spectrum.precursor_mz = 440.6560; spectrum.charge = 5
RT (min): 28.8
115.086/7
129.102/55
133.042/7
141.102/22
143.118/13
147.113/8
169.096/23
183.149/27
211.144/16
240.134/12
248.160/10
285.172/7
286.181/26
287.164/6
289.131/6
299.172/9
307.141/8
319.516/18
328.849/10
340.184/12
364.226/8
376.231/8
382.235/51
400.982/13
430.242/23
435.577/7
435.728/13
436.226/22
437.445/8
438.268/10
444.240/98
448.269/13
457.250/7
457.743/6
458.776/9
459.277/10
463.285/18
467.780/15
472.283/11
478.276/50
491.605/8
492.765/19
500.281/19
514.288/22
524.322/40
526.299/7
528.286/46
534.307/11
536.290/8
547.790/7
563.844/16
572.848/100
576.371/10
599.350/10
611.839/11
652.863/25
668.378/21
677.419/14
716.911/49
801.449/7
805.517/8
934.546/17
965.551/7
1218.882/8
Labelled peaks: y1 +K (147.113) | y2 +T (248.160) | y4 +SK (463.285) | y5 +I (576.371) | y6 +T (677.419) | y7 +K (805.517) | y8 +E (934.546) | y8(2+) (467.780) | y9(2+) +I (524.322) | y10(2+) +P (572.848) | y10(3+) (382.235) | y12(3+) +PA (438.268) | b2 +C(+57.02)K (289.131) | b8(2+) (444.240) | b9(2+) +P (492.765) | b9(3+) (328.849) | b10(2+) +A (528.286) | y1-18 (129.102) | y8-18(2+) (458.776) | y10-18(2+) (563.844) | b8-17(2+) (435.728) | a1 (133.042) | internal PA-28 (141.102) | internal PA (169.096) | internal LP-28 (183.149) | internal LP (211.144) | internal PIE (340.184) | y8-18(2+) M+1 (459.277)
Top hit: C(+57.02)KVSNKGLPAPIEKTISKTK
Confidence: 99%
Error: -0.9 ppm; Intensity explained: 58%; Bonds covered: 12 of 19; Source protein: Immunoglobulin heavy constant gamma 2 (IGHG2, P01859); Protein's organism: Homo sapiens; Order taken from the database: C1-K2, V3-L8, S17-K18

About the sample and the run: Sample source (organism): Homo sapiens. The proteins underwent trypsin digestion. Fragmentation type: HCD.